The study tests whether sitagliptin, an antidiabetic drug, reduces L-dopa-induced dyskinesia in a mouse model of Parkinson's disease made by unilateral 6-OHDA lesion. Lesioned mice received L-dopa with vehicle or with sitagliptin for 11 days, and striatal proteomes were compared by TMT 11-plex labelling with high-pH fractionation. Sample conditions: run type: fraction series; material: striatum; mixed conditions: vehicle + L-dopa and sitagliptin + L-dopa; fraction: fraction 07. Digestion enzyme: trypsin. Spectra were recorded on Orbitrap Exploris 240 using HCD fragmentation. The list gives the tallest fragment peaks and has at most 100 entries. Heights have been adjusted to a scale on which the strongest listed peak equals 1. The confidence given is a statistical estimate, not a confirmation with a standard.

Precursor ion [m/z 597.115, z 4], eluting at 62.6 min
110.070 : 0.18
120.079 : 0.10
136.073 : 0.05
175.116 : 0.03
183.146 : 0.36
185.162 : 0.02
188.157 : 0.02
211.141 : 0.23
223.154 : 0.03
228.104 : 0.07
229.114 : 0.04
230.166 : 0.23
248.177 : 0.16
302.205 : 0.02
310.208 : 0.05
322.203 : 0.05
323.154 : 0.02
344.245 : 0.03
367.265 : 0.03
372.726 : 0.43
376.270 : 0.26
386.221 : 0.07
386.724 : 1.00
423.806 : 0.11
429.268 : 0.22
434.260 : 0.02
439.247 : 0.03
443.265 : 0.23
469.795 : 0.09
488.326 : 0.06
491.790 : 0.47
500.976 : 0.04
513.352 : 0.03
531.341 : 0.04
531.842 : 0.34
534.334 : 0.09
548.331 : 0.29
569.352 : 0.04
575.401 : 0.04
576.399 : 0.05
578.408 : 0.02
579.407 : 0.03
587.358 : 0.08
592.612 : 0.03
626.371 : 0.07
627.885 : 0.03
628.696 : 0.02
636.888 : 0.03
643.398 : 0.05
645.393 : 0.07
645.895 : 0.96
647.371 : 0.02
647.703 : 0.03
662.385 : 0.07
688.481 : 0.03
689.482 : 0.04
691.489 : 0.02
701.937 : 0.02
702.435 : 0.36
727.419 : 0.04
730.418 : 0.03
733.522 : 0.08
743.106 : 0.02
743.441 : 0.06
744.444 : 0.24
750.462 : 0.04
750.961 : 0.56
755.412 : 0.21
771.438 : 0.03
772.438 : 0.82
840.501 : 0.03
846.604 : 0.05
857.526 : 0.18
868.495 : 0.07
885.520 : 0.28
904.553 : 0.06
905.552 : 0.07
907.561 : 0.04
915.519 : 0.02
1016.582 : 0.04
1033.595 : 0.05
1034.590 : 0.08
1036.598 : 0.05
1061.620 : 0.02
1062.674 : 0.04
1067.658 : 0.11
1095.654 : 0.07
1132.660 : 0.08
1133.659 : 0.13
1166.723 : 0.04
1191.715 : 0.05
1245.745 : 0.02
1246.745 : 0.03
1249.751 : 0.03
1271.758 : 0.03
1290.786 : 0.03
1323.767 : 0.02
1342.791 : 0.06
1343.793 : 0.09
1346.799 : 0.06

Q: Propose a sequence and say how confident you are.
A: [TMT6plex]-RSLGEIPIVESEIK[TMT6plex]K[TMT6plex]
Match confidence: 0.99
Other contenders: none close

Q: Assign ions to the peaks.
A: 183.146 = int. IP-CO, 211.141 = int. IP, 229.114 = int. VE, 230.166 = whole tag, 310.208 = int. PIV, 322.203 = b4++, 367.265 = y2++, 376.270 = y1, 386.724 = b5++, 423.806 = y3++, 434.260 = b6-H2O++, 439.247 = int. PIVE, 443.265 = b6++, 488.326 = y4++, 491.790 = b7++, 500.976 = y9+++, 531.842 = y5++, 548.331 = b8++, 569.352 = b3-NH3, 587.358 = y6-H2O++, 592.612 = precursor-H2O++++, 626.371 = b4-NH3, 636.888 = y7-H2O++, 643.398 = b4, 645.895 = y7++, 662.385 = b10++, 702.435 = y8++, 733.522 = y2, 744.444 = a5, 750.961 = y9++, 755.412 = b5-NH3, 772.438 = b5, 846.604 = y3, 857.526 = a6, 868.495 = b6-NH3, 885.520 = b6, 1062.674 = y5, 1067.658 = a8, 1095.654 = b8, 1191.715 = y6, 1290.786 = y7, 1323.767 = b10